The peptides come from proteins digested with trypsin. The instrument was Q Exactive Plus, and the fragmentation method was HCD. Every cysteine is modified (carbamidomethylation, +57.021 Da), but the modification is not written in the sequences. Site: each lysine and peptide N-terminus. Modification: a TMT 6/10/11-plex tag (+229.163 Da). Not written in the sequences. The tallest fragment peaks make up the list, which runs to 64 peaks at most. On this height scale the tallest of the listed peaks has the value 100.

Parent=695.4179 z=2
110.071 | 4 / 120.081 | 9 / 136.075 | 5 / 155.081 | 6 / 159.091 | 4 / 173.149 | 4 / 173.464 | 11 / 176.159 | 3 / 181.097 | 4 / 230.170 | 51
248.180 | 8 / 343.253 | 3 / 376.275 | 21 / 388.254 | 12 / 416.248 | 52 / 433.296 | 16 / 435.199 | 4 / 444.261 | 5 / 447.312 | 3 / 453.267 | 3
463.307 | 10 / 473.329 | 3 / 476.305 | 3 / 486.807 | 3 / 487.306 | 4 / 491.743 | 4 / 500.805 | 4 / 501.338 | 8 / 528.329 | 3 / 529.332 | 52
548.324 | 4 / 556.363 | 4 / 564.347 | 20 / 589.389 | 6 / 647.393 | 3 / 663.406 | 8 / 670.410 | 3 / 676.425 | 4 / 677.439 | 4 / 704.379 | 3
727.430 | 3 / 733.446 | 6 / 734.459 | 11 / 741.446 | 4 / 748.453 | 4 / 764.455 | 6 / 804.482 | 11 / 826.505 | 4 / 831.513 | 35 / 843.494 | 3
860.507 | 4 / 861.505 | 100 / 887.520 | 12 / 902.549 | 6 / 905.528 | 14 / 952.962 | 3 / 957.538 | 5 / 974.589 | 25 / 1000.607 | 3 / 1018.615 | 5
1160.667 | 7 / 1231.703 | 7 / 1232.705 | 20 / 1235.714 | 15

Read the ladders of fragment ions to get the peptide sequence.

Precursor at m/z 695.4179 and 2+, hence neutral mass 1388.821 Da.

Beginning at water plus a proton (19.018), read the y ions from the C-terminus:
y1 376.275: +357.257 = K(+229.16)
y2 433.296: +57.021 = G
y4 663.406: +230.110 = a gap that fits E + T, or M + V (order open)
y5 764.455: +101.049 = T
y6 861.505: +97.050 = P
y7 974.589: +113.084 = L/I
Remainder from the last y ion to MH+: 415.24 = W with the terminal +229.16

Reading from the N-terminal end, the b series starts at a proton (1.007):
b1 416.248: +415.241 = W with the terminal +229.16
b2 529.332: +113.084 = L/I
b4 727.430: +198.098 = a gap that fits P + T (order open)
b5 826.505: +99.075 = V
b6 957.538: +131.033 = M
Subtract the last b ion from the whole peptide (MH+, less water): 414.28 = a gap that fits G + K(+229.16) (order open)

The peptide in the match is WLPTVMGK, at 1388.826 Da by calculation. Telling L from I takes more than these masses.

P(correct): 99%
Fragment ions: 861.51 y6, 416.25 b1, 529.33 b2, 230.17 tag ion, 974.59 y7, 376.28 y1, 433.30 y2, 388.25 a1, 663.41 y4, 501.34 a2, 764.46 y5, 957.54 b6, 826.51 b5, 159.09 imm W, 727.43 b4, 843.49 y6-H2O